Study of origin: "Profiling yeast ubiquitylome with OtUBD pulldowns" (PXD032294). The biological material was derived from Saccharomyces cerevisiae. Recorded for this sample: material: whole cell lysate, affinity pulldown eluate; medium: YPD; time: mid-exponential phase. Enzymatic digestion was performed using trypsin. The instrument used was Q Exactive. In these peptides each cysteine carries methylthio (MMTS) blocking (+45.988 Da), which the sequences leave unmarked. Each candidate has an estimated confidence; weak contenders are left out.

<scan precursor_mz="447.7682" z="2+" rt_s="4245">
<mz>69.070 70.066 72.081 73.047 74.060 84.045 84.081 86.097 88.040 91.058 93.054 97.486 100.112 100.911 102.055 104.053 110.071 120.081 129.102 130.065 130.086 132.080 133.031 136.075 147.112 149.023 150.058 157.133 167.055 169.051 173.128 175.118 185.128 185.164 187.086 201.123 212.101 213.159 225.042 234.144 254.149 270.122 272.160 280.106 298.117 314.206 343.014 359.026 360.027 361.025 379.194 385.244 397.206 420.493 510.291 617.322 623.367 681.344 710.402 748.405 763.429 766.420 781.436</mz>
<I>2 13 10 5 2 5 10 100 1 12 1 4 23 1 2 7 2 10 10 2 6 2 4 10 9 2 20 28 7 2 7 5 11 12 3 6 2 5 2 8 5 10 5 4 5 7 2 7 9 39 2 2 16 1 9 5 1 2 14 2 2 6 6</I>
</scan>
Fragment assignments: 86.097 (immonium L/I), 157.133 (a2), 397.206 (y3), 710.402 (y6), 185.128 (b2), 129.102 (y1-H2O), 84.081 (immonium K-NH3), 136.075 (immonium Y), 510.291 (y4), 147.112 (y1), 234.144 (y2), 314.206 (internal SII), 173.128 (internal SI-CO), 201.123 (internal SI), 781.436 (y7), 130.086 (y1-NH3), 254.149 (b3-H2O), 272.160 (b3), 385.244 (b4), 763.429 (y7-H2O), 379.194 (y3-H2O), 623.367 (y5)
Peptide matches:
1. LASIIYSK (firm)
Formula: C42H71N9O12
Error: -0.4 ppm
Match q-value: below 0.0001
Protein match: Iron transporter FTH1 (FTH1, P38310)
Observed mass: 893.522 Da